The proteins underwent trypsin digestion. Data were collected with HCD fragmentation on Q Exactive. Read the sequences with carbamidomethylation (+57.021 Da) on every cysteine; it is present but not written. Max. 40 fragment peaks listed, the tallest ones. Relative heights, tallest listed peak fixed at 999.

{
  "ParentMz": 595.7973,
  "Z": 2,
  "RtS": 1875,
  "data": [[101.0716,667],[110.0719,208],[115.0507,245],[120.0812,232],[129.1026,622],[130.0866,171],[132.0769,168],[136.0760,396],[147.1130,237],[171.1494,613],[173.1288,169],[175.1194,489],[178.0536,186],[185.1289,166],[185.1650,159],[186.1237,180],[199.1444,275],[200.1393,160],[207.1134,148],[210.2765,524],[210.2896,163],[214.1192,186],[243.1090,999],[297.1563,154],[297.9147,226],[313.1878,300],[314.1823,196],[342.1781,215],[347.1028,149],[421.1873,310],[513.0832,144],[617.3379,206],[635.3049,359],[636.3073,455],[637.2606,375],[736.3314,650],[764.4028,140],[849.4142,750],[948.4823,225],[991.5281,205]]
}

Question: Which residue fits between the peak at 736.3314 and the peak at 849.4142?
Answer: The difference is 113.0828, which corresponds to leucine or isoleucine (L/I), residue mass 113.0841.

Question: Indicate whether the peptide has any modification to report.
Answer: No, there is none to report.

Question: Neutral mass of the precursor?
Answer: The value is 1189.580 Da, the product of (m/z − 1.00728) and 2.

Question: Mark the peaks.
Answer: 175.1194 -> y(1) | 421.1873 -> y(3) | 637.2606 -> y(5) | 736.3314 -> y(6) | 849.4142 -> y(7) | 948.4823 -> y(8) | 115.0507 -> b(2) | 243.1090 -> b(3) | 342.1781 -> b(4) | 314.1823 -> a(4) | 101.0716 -> Imm-Q

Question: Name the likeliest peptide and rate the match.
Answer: GGQVIVTDMDR
Conf.: 99%

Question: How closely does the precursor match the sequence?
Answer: theoretical_mz=595.7953; error=+3.3 ppm.

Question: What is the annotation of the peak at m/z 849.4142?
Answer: That peak, m/z 849.4142, is y(7): the last 7 residues (IVTDMDR), charge 1+.

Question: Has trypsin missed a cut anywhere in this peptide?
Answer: No missed sites.

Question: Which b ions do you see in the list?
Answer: b2, b3 and b4.